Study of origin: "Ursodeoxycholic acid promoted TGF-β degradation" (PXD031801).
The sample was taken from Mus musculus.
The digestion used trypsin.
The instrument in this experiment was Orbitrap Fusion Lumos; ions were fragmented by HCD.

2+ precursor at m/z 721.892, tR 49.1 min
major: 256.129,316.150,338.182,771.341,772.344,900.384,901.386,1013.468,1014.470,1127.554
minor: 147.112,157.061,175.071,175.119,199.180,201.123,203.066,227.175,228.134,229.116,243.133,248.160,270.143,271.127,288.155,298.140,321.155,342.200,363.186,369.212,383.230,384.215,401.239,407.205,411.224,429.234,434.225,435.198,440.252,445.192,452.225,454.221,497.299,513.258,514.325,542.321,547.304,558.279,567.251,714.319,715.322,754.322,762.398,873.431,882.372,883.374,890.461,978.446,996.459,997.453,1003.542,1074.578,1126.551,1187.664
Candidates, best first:
1) [Formyl]-QVLALQSQLADTK - 90%
Formula: C62H107N17O22; Protein: Myosin-10 (Myh10, Q61879); Order taken from the database: none
Peaks accounted for: 338.182 (y6²⁺), 256.129 (b2), 369.212 (b3), 440.252 (b4), 762.398 (y7), 1074.578 (y10), 1003.542 (y9), 890.461 (y8), 248.160 (y2), 873.431 (y8-NH3), 228.134 (a2), 434.225 (y4), 363.186 (y3), 157.061 (b1), 547.304 (y5), 1187.664 (y11), 147.112 (y1)